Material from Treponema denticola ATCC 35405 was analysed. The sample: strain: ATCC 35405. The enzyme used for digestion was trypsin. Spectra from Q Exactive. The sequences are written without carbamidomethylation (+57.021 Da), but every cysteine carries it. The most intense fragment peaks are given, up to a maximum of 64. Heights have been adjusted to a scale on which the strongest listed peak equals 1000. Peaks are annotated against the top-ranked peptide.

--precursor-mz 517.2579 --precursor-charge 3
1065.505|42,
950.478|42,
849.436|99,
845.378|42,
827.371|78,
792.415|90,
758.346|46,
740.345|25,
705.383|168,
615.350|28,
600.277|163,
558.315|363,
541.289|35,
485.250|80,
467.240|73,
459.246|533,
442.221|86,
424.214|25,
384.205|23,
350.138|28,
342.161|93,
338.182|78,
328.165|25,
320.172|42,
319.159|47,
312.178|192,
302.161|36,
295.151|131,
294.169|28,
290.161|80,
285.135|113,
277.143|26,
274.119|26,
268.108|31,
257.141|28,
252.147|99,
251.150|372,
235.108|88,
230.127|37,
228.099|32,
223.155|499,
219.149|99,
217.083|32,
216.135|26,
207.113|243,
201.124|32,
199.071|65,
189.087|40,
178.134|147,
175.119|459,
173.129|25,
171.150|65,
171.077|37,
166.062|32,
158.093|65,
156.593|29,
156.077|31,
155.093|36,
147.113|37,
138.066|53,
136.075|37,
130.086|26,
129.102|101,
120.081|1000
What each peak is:
mz,ion
120.081,Imm-F
459.246,y3+
223.155,a2+
175.119,y1+
251.150,b2+
558.315,y4+
207.113,internal-SF-CO
312.178,y2+
705.383,y5+
600.277,b5+
295.151,y2-NH3+
285.135,internal-FH
849.436,y7+
342.161,b6-H2O++
792.415,y6+
235.108,internal-SF
442.221,y3-NH3+
485.250,b4+
338.182,b3+
827.371,b8-H2O+
467.240,b4-H2O+
158.093,y1-NH3+
199.071,internal-DT-H2O
758.346,b7+
950.478,y8+
320.172,b3-H2O+
845.378,b8+
1065.505,y9+
189.087,internal-DT-CO
230.127,y3++
541.289,y4-NH3+
217.083,internal-DT
201.124,internal-IS
156.593,y2++
257.141,internal-FH-CO
294.169,y2-H2O+
173.129,internal-IS-CO
384.205,internal-VFH
Sequences that fit:
- HISFDTGSFVFHR (0.99)
Modifications: none
Chemical formula: C72H100N20O19
Calculated monoisotopic mass: 1548.7474 Da
Mass error: +2.9 ppm
Matched intensity: 82%
Bond coverage: 11 of 12
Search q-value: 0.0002
Taxon: Treponema denticola
Precursor neutral mass: 1548.752 Da
Residues whose order the peaks leave open: H1-I2